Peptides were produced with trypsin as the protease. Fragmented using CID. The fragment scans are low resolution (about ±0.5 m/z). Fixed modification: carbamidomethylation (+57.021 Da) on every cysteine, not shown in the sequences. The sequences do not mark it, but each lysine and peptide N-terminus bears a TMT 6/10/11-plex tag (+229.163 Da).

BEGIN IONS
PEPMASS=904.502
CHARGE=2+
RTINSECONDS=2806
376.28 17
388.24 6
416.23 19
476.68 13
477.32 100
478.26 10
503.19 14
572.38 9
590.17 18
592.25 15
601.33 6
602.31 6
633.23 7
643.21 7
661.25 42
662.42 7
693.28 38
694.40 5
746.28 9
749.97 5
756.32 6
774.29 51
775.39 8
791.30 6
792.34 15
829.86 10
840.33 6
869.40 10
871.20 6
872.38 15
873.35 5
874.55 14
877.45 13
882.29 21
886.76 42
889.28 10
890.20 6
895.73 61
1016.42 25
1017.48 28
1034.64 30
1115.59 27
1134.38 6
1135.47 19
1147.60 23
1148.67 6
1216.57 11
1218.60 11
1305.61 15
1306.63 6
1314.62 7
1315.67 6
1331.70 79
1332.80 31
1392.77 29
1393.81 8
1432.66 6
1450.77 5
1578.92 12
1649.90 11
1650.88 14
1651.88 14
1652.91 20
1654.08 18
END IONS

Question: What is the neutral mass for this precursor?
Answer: Neutral mass: 1806.989 Da; formula: (m/z − 1.00728) × 2.

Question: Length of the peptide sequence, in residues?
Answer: Number of residues: 12.

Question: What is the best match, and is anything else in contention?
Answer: WSSAIQNVTDTK
Posterior probability: 0.99

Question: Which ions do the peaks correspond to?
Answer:
477.32  y2
1331.70  b10
895.73  p-H2O++
774.29  b5
661.25  b4
693.28  y4
1332.80  b10 iso1
1034.64  y7
1392.77  y11
1017.48  y7-NH3
1115.59  b8
1016.42  b7
1147.60  y8
416.23  b1
590.17  b3
376.28  y1
1305.61  y10
792.34  y5
592.25  y3
503.19  b2
1218.60  y9
1216.57  b9
478.26  y2 iso1
746.28  a5
572.38  b3-H2O
1393.81  y11 iso1
633.23  a4
662.42  b4 iso1
643.21  b4-H2O
1314.62  b10-NH3
388.24  a1
1432.66  b11
1315.67  b10-NH3 iso1
1306.63  y10 iso1
1148.67  y8 iso1
756.32  b5-H2O
694.40  y4 iso1

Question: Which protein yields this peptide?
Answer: Unconventional myosin-X (MYO10, Q9HD67), residues 1488 to 1499.